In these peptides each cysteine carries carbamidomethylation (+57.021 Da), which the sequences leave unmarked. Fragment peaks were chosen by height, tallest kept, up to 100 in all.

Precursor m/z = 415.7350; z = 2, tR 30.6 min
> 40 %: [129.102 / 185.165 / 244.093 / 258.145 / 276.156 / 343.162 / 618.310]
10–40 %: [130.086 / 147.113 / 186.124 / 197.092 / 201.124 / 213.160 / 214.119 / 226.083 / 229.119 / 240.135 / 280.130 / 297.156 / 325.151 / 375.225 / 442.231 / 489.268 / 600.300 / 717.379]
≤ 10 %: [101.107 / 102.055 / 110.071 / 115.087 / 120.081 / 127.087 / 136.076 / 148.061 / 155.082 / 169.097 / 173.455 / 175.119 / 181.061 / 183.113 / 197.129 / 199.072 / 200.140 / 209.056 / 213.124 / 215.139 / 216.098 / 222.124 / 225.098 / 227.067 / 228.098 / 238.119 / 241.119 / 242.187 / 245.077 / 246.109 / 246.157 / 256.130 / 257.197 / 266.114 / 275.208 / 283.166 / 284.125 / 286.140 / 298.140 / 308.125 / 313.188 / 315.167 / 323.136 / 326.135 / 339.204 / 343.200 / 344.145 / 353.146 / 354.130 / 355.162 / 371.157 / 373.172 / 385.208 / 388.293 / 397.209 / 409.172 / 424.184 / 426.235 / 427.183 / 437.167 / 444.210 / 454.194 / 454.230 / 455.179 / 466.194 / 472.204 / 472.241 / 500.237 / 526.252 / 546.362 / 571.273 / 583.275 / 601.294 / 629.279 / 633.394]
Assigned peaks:
* 101.107 = K immonium
* 102.055 = E immonium
* 129.102 = y1-H2O
* 130.086 = y1-NH3
* 147.113 = y1
* 185.165 = a2
* 186.124 = internal-NV-CO
* 201.124 = internal-VE-CO
* 213.160 = b2
* 214.119 = internal-NV
* 216.098 = internal-EN-CO
* 226.083 = internal-EN-H2O
* 229.119 = internal-VE
* 244.093 = internal-EN
* 258.145 = y2-H2O
* 276.156 = y2
* 325.151 = internal-VEN-H2O
* 343.162 = internal-VEN
* 375.225 = y3
* 442.231 = internal-VENV
* 472.204 = internal-ENVE
* 472.241 = y4-NH3
* 489.268 = y4
* 600.300 = y5-H2O
* 618.310 = y5
* 717.379 = y6
Best match: IVENVEK [fairly high]
PTMs: none
Measured neutral mass: 829.455 Da

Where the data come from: The biological material was derived from Fusobacterium nucleatum subsp. nucleatum ATCC 23726. Sample conditions: strain: ATCC 23726; material: cells; genome: NZ_CP028109.1. Digestion enzyme: trypsin. Acquisition: HCD on Orbitrap Fusion.